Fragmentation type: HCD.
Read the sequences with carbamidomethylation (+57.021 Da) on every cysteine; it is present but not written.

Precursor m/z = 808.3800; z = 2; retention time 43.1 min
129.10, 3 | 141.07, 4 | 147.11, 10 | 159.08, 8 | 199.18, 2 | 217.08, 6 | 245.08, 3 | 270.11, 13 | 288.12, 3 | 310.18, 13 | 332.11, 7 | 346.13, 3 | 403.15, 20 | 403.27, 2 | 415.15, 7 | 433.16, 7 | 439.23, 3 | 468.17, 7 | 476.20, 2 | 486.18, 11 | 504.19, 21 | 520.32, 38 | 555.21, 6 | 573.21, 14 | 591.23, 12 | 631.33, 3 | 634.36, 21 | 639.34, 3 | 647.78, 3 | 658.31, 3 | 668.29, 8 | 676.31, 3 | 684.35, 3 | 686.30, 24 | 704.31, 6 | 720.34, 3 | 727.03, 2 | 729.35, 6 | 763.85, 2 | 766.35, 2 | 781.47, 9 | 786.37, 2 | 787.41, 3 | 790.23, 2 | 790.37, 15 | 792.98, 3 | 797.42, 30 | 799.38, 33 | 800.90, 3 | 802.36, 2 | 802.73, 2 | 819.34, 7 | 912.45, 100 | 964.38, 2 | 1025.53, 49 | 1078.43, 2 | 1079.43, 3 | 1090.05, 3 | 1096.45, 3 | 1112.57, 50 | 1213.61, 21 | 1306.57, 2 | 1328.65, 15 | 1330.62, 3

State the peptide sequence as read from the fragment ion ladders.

A precursor at m/z 808.3800 with charge 2+ means a neutral mass of 1614.745 Da.

The y ions, taken from the C-terminus, build up from water plus a proton (19.018):
y1 147.11: +128.09 = K
y2 310.18: +163.07 = Y
y4 520.32: +210.14 = a gap (could be L/I + P, in either order)
y5 634.36: +114.04 = N
y6 797.42: +163.06 = Y
y7 912.45: +115.03 = D
y8 1025.53: +113.08 = L/I
y9 1112.57: +87.04 = S
y10 1213.61: +101.04 = T
y11 1328.65: +115.04 = D
Remainder from the last y ion to MH+: 287.10 = a stretch that the mass alone does not identify

b series (read from the N-terminus; start 1.007, a proton):
b2 159.08: +158.07 = a gap (could be A + S, or G + T, in either order)
b3 288.12: +129.04 = E
b4 403.15: +115.03 = D
b5 504.19: +101.04 = T
b6 591.23: +87.04 = S
b7 704.31: +113.08 = L/I
b8 819.34: +115.03 = D
b10 1096.45: +277.11 = a gap (could be N + Y, in either order)

What the steps support is <158.07>EDTSLDYN<210.14>YK; they leave the rest open. L = Leu or Ile.

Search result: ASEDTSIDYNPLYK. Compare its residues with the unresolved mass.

158.07 = AS (calculated 158.069)
210.14 = PL (calculated 210.137)
Its calculated mass is 1614.741 Da, and the precursor gives 1614.745.

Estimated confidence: firm, 99%
Peak assignments: 147.11 [y1], 310.18 [y2], 520.32 [y4], 634.36 [y5], 797.42 [y6], 912.45 [y7], 1025.53 [y8], 1112.57 [y9], 1213.61 [y10], 1328.65 [y11], 729.35 [y12²⁺], 159.08 [b2], 288.12 [b3], 403.15 [b4], 504.19 [b5], 591.23 [b6], 704.31 [b7], 819.34 [b8], 1096.45 [b10], 129.10 [y1-H2O], 720.34 [y12-H2O²⁺], 763.85 [y13-H2O²⁺], 141.07 [b2-H2O], 270.11 [b3-H2O], 486.18 [b5-H2O], 573.21 [b6-H2O], 686.30 [b7-H2O], 964.38 [b9-H2O], 1078.43 [b10-H2O], 476.20 [a5], 799.38 [prec-H2O²⁺], 217.08 [int SE], 245.08 [int ED], 332.11 [int SED], 346.13 [int EDT], 433.16 [int SEDT], 1079.43 [b10-H2O iso1]